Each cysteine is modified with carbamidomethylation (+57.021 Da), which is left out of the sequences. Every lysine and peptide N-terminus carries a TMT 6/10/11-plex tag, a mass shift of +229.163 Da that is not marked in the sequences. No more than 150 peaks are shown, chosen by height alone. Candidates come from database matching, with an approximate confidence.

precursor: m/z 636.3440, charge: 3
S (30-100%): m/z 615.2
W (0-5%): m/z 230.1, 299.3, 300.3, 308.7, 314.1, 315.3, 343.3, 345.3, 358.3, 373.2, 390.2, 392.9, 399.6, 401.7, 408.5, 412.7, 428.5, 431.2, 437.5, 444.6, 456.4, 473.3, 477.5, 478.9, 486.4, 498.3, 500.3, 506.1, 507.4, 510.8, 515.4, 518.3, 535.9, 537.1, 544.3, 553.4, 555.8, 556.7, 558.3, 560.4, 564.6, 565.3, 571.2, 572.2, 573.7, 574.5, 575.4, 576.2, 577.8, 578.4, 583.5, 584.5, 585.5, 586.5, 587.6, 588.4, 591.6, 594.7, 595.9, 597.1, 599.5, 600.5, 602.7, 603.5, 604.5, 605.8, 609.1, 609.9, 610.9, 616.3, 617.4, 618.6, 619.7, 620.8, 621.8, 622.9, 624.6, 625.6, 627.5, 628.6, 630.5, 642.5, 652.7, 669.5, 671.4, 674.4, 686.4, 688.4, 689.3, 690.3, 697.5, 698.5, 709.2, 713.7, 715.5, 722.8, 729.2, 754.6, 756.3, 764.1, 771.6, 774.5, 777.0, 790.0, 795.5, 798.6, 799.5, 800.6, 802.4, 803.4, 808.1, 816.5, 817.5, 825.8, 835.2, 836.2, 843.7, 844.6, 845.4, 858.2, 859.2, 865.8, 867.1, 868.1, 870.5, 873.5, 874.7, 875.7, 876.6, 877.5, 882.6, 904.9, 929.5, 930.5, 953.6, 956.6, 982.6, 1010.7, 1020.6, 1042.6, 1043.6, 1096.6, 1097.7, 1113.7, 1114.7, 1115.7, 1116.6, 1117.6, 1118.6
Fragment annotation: 867.1 = b14++
Peptide matches:
1. SNEEIAM[Oxidation]ATVTALRR: high
PTMs: oxidation on M7
Monoisotopic mass: 1906.0145 Da
Matched intensity: 1%
Order not shown by the fragments: S1-R14

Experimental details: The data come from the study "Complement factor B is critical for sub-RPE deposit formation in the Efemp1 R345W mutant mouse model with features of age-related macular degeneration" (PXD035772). The sample was sourced from Mus musculus. For digestion, trypsin was used. Instrument = Orbitrap Fusion Lumos; fragmentation = CID. Expect fragment mass errors of up to 0.5 m/z.